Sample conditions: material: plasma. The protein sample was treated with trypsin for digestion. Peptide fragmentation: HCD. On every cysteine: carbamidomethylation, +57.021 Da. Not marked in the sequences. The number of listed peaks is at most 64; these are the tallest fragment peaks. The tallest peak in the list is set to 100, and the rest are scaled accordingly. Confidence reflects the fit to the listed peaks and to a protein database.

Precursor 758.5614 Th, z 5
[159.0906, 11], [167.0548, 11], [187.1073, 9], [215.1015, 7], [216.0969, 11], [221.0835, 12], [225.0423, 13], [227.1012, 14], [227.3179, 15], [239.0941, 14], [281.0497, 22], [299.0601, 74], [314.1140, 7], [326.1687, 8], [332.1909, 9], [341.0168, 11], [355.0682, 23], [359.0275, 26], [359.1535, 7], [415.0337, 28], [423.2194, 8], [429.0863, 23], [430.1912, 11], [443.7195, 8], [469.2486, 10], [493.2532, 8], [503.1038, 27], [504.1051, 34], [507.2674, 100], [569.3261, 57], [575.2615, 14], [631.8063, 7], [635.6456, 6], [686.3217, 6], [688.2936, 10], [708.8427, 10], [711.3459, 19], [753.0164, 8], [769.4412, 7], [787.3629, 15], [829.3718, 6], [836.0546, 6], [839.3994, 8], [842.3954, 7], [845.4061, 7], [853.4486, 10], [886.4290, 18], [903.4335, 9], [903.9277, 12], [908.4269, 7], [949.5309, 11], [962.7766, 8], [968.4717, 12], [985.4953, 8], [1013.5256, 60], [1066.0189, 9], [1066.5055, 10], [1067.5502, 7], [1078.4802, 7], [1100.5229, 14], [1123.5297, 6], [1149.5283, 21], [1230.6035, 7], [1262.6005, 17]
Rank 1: TPEVTCVVVDVSQEDPEVQFNWYVDGVEVHNAK [very strong]
Mods: only the fixed ones | Elemental formula: C167H250N42O57S | Monoisotopic mass: 3787.7676 Da | Precursor error: +0.8 ppm | Bond coverage: 17 of 32 | Residues whose order the peaks leave open: T1-C6, V11-E14, P16-E17, F20-N21, G26-V29, N31-K33
Fragment ions: 332.1909 y(3); 469.2486 y(4); 853.4486 y(8); 968.4717 y(9); 1067.5502 y(10); 1230.6035 y(11); 708.8427 y(12)^2; 839.3994 y(14)^2; 903.4335 y(15)^2; 635.6456 y(16)^3; 1066.0189 y(18)^2; 1123.5297 y(19)^2; 688.2936 b(6); 787.3629 b(7); 886.4290 b(8); 985.4953 b(9); 1100.5229 b(10); 159.0906 immonium W; 903.9277 y(15)^2 isotope